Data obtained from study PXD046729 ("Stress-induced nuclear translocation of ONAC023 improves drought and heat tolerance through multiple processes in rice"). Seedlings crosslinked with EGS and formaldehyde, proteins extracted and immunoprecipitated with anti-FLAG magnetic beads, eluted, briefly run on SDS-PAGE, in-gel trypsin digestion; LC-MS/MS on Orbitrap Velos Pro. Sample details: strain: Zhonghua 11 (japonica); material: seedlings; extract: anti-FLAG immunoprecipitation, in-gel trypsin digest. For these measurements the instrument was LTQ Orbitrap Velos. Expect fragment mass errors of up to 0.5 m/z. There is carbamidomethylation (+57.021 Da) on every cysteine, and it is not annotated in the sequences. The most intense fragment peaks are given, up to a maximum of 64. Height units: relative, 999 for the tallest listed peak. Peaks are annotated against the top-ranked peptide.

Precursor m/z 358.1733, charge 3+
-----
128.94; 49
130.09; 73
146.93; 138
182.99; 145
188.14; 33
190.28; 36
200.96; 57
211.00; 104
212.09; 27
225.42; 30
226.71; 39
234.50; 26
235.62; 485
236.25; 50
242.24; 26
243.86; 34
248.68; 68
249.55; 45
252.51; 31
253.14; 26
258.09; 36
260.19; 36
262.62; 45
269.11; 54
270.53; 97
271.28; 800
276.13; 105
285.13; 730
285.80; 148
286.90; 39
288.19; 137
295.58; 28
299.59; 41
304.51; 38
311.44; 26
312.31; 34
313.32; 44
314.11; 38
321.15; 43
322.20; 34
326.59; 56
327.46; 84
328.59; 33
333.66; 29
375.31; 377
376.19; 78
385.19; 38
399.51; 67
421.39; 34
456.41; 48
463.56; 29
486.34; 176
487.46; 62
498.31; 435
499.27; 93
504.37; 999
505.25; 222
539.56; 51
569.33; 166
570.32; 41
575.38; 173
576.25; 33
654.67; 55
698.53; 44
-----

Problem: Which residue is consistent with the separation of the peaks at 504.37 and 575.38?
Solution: The interval measures 71.01 and matches alanine (A), residue mass 71.04.

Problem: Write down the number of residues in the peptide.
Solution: Length: 10 residues.

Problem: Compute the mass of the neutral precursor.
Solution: The m/z less the proton mass (1.00728), all multiplied by 3, is 1071.498 Da.

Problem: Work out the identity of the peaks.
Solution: 146.93: y1+ +K | 504.37: y4+ +KTK | 575.38: y5+ +A | 288.19: y5++ | 235.62: y6+++ +E | 498.31: b5+ | 569.33: b6+ +A | 285.13: b6++ | 486.34: y4-H2O+ | 271.28: b4-H3PO4+ | 276.13: b6-H2O++ | 487.46: y4-H2O+ M+1 | 499.27: b5+ M+1 | 505.25: y4+ M+1 | 570.32: b6+ M+1 | 576.25: y5+ M+1

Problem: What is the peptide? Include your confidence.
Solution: S[+79.9663]GGSEAKTKK (prob. 0.90); else SGGS[+79.9663]EAKTKK (prob. 0.05)

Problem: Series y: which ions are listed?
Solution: y1, y4, y5 and y6.